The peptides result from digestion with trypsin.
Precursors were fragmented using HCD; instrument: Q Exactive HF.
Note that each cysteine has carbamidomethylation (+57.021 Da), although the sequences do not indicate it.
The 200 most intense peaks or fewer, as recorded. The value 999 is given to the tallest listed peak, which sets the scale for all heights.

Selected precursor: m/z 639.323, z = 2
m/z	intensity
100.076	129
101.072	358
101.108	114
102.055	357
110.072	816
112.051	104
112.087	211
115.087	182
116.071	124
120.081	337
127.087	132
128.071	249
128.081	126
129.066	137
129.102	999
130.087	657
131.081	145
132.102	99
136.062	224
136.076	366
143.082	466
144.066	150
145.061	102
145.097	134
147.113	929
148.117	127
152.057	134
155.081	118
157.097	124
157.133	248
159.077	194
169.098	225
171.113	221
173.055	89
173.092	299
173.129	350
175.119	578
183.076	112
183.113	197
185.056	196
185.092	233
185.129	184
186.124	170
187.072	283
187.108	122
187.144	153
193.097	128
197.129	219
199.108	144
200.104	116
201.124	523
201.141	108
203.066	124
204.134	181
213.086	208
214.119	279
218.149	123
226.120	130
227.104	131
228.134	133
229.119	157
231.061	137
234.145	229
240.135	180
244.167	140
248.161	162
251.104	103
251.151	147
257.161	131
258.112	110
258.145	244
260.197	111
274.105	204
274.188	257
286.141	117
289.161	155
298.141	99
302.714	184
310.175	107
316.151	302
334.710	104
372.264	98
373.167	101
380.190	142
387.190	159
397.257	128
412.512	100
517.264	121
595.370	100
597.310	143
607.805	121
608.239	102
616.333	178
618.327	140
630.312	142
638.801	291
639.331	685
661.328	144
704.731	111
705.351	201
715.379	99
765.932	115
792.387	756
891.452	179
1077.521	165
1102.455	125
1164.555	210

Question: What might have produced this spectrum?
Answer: ISDAVSSTVENR
Confidence: 99%

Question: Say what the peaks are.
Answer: [(175.12, "y1"), (289.16, "y2"), (517.26, "y4"), (618.33, "y5"), (705.35, "y6"), (792.39, "y7"), (891.45, "y8"), (1077.52, "y10"), (1164.56, "y11"), (201.12, "b2"), (316.15, "b3"), (387.19, "b4"), (183.11, "b2-H2O"), (298.14, "b3-H2O"), (173.13, "a2"), (630.31, "precursor-H2O++"), (240.14, "int AVS-H2O"), (258.15, "int AVS"), (274.11, "int SDA"), (286.14, "int DAV"), (102.06, "imm. E"), (112.09, "imm. R-NH3")]

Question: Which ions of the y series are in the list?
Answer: y1, y2, y4, y5, y6, y7, y8, y10 and y11.

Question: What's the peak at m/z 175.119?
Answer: The signal at m/z 175.119 is annotated y1: the last residue (R), charge 1+.

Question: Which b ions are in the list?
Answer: b2, b3 and b4.

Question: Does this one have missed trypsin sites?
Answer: None present.